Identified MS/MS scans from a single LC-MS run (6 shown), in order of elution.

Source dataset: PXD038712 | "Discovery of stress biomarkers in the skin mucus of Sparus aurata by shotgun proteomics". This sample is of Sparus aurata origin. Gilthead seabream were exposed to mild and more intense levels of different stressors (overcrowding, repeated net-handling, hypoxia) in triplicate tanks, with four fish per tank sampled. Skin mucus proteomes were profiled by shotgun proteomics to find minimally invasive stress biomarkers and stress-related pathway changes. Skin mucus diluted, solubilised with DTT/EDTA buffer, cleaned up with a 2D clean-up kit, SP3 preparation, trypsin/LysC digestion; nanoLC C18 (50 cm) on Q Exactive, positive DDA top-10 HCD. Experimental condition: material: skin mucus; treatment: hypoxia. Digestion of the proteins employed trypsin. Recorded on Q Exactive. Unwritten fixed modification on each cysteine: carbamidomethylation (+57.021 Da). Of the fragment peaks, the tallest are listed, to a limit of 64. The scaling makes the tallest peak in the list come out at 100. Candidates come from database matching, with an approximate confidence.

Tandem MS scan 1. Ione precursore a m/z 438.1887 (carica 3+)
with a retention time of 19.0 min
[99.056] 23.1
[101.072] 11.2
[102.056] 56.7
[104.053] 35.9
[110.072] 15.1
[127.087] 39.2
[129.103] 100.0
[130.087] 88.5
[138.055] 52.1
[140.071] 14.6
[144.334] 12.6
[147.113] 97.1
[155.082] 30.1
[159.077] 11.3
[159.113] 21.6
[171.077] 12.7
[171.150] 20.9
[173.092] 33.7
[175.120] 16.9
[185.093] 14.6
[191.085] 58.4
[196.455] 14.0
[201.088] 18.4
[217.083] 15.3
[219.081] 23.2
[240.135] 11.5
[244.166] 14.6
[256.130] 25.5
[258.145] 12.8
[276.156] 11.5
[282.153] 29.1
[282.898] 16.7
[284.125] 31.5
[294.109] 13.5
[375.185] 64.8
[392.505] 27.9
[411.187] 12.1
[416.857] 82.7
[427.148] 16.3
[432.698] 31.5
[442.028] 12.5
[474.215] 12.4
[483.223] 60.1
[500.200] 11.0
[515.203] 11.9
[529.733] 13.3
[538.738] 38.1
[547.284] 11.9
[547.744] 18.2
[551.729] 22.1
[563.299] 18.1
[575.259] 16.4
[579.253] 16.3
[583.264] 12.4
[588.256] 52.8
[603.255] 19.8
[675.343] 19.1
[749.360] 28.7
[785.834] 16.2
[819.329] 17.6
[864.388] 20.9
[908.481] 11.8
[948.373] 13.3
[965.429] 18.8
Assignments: 147.113 (y1); 276.156 (y2); 563.299 (y4); 282.153 (y4 2+); 749.360 (y6); 375.185 (y6 2+); 864.388 (y7); 432.698 (y7 2+); 965.429 (y8); 483.223 (y8 2+); 547.744 (y9 2+); 583.264 (y10 2+); 219.081 (b2); 129.103 (y1-H2O); 130.087 (y1-NH3); 258.145 (y2-H2O); 474.215 (y8-H2O 2+); 538.738 (y9-H2O 2+); 155.082 (b2-CH4SO); 284.125 (b3-CH4SO); 500.200 (b5-CH4SO); 191.085 (a2); 416.857 (precursor-CH4SO 3+); 102.056 (imm. E); 104.053 (imm. M)
Proposed peptide: M[Oxidation]AETDADRMEK, probability 99%
Mass error: +0.6 ppm; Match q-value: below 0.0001; Measured neutral mass: 1311.544 Da; Residues the ladder does not order: A6-D7, R8-M9

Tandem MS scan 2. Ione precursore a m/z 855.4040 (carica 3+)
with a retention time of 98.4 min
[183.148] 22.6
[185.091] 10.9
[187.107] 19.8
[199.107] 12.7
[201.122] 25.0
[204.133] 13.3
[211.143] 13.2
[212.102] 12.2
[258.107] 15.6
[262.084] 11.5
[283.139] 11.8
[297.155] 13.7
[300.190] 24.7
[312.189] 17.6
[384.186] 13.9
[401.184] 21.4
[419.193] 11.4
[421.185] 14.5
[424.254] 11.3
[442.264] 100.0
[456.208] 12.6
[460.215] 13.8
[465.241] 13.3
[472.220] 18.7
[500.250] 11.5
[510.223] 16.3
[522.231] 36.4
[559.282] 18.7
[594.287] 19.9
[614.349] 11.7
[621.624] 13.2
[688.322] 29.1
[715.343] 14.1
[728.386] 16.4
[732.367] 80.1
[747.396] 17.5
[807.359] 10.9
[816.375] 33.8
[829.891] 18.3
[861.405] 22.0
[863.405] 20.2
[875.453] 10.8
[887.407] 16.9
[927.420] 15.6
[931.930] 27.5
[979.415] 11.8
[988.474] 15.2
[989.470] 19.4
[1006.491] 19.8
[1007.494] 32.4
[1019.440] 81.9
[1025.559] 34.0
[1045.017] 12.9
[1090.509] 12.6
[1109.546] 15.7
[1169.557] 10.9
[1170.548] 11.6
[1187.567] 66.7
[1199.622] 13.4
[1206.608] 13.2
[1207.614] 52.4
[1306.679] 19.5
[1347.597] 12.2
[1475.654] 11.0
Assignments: 421.185 (y3); 522.231 (y4); 732.367 (y6); 861.405 (y7); 989.470 (y8); 1090.509 (y9); 1187.567 (y10); 594.287 (y10 2+); 1347.597 (y11); 829.891 (y14 2+); 201.122 (b2); 419.193 (b4); 715.343 (y6-NH3); 1169.557 (y10-H2O); 1170.548 (y10-NH3); 401.184 (b4-H2O); 500.250 (b5-H2O); 887.407 (b8-H2O); 312.189 (internal PLT); 456.208 (internal PTQE); 472.220 (internal PLTC)
Proposed peptide: VTMSVQCVPLTCPTQEPITCNK selected as M+1, probability 90%
Measured neutral mass: 2563.190 Da (M+1 peak); Residues the ladder does not order: V1-T2, M3-S4, V5-V8, P9-T11, P17-I18, C20-K22

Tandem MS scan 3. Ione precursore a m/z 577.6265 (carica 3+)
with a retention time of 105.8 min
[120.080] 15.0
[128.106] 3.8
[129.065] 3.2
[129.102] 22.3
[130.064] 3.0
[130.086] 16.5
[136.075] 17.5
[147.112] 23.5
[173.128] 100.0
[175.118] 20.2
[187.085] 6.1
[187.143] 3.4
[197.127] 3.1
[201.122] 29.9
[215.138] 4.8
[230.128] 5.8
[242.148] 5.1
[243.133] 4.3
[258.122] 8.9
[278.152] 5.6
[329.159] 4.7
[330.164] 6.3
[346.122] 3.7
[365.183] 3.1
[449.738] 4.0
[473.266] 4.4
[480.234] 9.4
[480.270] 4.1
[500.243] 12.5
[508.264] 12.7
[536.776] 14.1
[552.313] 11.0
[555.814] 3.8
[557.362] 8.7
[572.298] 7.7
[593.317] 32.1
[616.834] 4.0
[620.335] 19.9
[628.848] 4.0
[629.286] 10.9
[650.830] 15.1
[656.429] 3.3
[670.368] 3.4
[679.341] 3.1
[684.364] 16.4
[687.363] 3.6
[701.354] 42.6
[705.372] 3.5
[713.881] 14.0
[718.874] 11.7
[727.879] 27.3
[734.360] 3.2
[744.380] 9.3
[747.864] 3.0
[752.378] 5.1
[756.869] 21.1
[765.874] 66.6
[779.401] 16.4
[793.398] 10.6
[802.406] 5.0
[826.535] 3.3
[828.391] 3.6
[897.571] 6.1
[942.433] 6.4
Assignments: 175.118 (y1); 480.234 (y8 2+); 536.776 (y9 2+); 593.317 (y10 2+); 650.830 (y11 2+); 701.354 (y12 2+); 765.874 (y13 2+); 201.122 (b2); 330.164 (b3); 828.391 (y7-NH3); 942.433 (y8-NH3); 756.869 (y13-H2O 2+); 173.128 (a2); 215.138 (internal LE-CO); 243.133 (internal LE); 346.122 (internal ETD)
Proposed peptide: SLETDLLNAAEQRDR, probability 99%
Mass error: -1.1 ppm; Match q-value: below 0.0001; From protein: Myosin-10-like (myh14, A0A671X9Y8); Measured neutral mass: 1729.858 Da; Residues the ladder does not order: S1-L2, N8-D14

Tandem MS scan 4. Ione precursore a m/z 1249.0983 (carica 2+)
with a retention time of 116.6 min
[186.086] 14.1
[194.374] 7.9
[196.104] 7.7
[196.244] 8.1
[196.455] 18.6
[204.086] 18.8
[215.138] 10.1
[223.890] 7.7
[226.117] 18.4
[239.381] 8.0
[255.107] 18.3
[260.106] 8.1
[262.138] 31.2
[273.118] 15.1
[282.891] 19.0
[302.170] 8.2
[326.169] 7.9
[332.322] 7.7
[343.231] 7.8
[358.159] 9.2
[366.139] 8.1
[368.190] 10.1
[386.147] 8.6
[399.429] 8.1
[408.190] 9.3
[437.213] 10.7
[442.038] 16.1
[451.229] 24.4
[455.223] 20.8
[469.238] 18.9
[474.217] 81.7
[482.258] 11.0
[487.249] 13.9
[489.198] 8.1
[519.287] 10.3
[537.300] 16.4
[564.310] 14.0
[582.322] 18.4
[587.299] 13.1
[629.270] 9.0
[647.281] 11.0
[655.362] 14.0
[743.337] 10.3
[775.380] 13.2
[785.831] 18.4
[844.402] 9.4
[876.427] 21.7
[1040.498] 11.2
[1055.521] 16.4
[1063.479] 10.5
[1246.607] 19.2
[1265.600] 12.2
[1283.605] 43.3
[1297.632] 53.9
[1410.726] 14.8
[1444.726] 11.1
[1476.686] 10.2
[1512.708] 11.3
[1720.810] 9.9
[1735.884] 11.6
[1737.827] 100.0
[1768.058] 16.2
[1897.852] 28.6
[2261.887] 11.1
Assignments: 262.138 (y2); 474.217 (y4); 587.299 (y5); 775.380 (y7); 876.427 (y8); 1283.605 (y11); 1512.708 (y13); 1737.827 (y16); 1897.852 (y17); 186.086 (b2); 273.118 (b3); 487.249 (b5); 1265.600 (y11-H2O); 1720.810 (y16-NH3); 255.107 (b3-H2O); 368.190 (b4-H2O); 469.238 (b5-H2O); 582.322 (b6-H2O); 743.337 (b7-NH3); 215.138 (internal IT); 226.117 (internal QP); 302.170 (internal SIT); 326.169 (internal LPD); 386.147 (internal CPGA); 408.190 (internal PFY); 455.223 (internal PGATQ)
Proposed peptide: ANSITLCPGATQPFYTTSLPDDK, probability 99%
Mass error: -0.9 ppm; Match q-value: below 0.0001; From protein: Tripeptidyl-peptidase 2 (TPP2, A0A671TKE1); Measured neutral mass: 2496.182 Da; Residues the ladder does not order: A1-N2, I4-T5, P8-A10, T11-Q12, P13-Y15, T17-S18, P20-D21, D22-K23

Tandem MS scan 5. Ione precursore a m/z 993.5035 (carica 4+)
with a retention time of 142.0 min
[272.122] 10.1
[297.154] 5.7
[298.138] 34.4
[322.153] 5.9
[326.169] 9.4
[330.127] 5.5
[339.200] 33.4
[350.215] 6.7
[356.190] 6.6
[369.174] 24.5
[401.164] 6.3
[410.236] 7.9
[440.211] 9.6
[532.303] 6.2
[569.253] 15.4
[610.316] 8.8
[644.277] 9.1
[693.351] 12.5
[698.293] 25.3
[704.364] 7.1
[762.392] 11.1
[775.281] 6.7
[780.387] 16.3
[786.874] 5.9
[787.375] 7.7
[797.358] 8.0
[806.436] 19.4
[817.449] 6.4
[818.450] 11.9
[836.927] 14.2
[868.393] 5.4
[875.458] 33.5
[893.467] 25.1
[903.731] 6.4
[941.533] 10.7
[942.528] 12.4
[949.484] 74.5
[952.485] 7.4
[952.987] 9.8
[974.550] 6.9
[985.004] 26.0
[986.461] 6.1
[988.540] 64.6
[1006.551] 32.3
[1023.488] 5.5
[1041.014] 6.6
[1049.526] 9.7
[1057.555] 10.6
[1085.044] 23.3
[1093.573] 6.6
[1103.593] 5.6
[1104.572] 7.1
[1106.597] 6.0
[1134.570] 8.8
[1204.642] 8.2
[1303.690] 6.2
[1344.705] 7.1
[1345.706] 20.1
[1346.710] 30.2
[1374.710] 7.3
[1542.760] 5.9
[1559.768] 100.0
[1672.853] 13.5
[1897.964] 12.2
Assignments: 532.303 (y4); 762.392 (y6); 974.550 (y8); 1204.642 (y10); 1559.768 (y13); 780.387 (y13 2+); 1672.853 (y14); 836.927 (y14 2+); 1897.964 (y16); 949.484 (y16 2+); 985.004 (y17 2+); 1049.526 (y18 2+); 1085.044 (y19 2+); 1134.570 (y20 2+); 350.215 (b3); 693.351 (b6); 806.436 (b7); 893.467 (b8); 1006.551 (b9); 1103.593 (b10); 1303.690 (b12); 1374.710 (b13); 1542.760 (y13-NH3); 1041.014 (y18-NH3 2+); 875.458 (b8-H2O); 988.540 (b9-H2O); 272.122 (internal AEA); 297.154 (internal APQ); 298.138 (internal PAE); 330.127 (internal AEE); 339.200 (internal PQL); 369.174 (internal PAEA); 401.164 (internal EAAE); 410.236 (internal APQL); 440.211 (internal PAEAA); 569.253 (internal PAEAAE)
Proposed peptide: IVHLDDLSIPAEAAEEVAEAPQLPEETEVLTEEQKK, probability 99%
Mass error: -2.5 ppm; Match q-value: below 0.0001; From protein: Pseudouridylate synthase 7 homolog (PUS7, A0A671YT09); Measured neutral mass: 3969.985 Da; Residues the ladder does not order: I1-H3, L4-D6, A11-E12, A14-E16, P21-Q22, P24-E26, T27-E28, V29-L30, T31-E32, E33-K36

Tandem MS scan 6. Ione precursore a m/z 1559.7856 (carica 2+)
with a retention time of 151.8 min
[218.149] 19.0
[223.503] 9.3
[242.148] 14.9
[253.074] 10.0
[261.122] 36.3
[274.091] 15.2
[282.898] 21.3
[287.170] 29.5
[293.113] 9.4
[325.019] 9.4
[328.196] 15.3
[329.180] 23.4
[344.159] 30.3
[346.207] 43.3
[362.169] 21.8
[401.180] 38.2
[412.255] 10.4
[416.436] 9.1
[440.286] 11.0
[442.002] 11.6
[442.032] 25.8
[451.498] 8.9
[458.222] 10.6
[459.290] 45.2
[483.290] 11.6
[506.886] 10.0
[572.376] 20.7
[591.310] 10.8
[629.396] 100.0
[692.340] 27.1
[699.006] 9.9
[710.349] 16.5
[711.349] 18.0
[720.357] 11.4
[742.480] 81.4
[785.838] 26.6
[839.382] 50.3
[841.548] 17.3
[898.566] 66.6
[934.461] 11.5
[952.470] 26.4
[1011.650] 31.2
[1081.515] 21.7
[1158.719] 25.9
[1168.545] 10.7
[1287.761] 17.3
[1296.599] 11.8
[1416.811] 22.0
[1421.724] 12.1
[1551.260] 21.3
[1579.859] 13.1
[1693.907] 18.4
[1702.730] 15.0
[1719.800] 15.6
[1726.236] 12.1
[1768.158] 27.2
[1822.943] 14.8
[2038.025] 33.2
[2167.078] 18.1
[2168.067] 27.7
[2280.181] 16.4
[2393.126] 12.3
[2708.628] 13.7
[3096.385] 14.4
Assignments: 218.149 (y2); 346.207 (y3); 459.290 (y4); 572.376 (y5); 629.396 (y6); 742.480 (y7); 841.548 (y8); 898.566 (y9); 1011.650 (y10); 1158.719 (y11); 1287.761 (y12); 1416.811 (y13); 1579.859 (y14); 1693.907 (y15); 1822.943 (y16); 2038.025 (y18); 2167.078 (y19); 2280.181 (y20); 261.122 (b2); 362.169 (b3); 710.349 (b6); 839.382 (b7); 952.470 (b8); 1081.515 (b9); 1168.545 (b10); 1296.599 (b11); 1702.730 (b14); 328.196 (y3-H2O); 329.180 (y3-NH3); 344.159 (b3-H2O); 401.180 (b4-H2O); 692.340 (b6-H2O); 934.461 (b8-H2O); 1551.260 (precursor-NH3 2+); 242.148 (internal LQ); 287.170 (internal TGK); 293.113 (internal YE); 412.255 (internal GLLQ); 458.222 (internal LESQ); 2168.067 (y19 isotope)
Proposed peptide: [Acetyl]-AFTGKYELESQENYEEFLGVIGLLQAK, probability 99%
Mass error: +0.6 ppm; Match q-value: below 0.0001; From protein: Fatty acid binding protein 6 (FABP6, A0A671UIH7); Measured neutral mass: 3117.557 Da; Residues the ladder does not order: A1-F2, G4-Y6, A26-K27